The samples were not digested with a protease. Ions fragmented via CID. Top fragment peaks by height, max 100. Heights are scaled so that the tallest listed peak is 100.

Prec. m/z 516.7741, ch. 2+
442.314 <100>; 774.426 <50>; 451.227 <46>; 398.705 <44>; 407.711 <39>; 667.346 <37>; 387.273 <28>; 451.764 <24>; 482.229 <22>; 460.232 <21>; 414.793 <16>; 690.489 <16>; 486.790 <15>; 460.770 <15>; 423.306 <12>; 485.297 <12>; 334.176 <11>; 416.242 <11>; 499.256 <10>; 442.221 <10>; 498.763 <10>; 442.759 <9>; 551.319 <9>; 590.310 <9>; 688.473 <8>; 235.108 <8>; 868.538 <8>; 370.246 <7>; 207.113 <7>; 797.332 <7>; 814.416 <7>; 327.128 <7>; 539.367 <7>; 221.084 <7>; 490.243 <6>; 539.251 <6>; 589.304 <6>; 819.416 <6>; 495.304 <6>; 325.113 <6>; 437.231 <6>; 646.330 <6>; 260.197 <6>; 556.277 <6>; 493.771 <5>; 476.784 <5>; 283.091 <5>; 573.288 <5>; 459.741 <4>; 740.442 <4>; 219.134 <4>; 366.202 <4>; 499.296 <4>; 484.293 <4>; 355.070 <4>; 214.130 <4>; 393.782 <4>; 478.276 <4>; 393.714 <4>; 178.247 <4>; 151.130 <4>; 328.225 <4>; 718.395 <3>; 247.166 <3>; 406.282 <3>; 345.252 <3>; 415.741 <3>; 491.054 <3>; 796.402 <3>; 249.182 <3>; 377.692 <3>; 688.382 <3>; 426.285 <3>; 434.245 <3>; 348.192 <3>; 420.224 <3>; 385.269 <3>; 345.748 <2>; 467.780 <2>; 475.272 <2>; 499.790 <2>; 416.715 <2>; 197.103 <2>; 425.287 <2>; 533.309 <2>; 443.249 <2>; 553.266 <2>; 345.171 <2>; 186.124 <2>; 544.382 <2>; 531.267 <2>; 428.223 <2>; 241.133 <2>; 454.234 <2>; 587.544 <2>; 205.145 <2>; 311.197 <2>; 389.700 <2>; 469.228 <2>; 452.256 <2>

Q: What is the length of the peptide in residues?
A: 9 residues.

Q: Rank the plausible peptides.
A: GRMHGKFSL
Probability correct: 99%

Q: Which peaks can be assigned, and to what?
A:
m/z 197.103: b2-NH3
m/z 214.130: b2
m/z 219.134: y2
m/z 334.176: b6²⁺
m/z 345.171: b3
m/z 348.192: y3-H2O
m/z 366.202: y3
m/z 398.705: b7-H2O²⁺
m/z 407.711: b7²⁺
m/z 420.224: int GKFS
m/z 442.221: b8-H2O²⁺
m/z 451.227: b8²⁺
m/z 454.234: a4
m/z 482.229: b4
m/z 533.309: y5-H2O
m/z 539.251: b5
m/z 551.319: y5
m/z 667.346: b6
m/z 688.382: y6
m/z 796.402: b7-H2O
m/z 814.416: b7
m/z 819.416: y7

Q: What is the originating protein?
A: Kinesin-like protein KIF2C (KIF2C, Q99661), residues 482 to 490.

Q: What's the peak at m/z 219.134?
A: m/z 219.134 is y2: the last 2 residues (SL), charge 1+.

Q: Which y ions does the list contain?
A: y2, y3, y5, y6 and y7.

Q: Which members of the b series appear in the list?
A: b2, b3, b4, b5, b6, b7 and b8.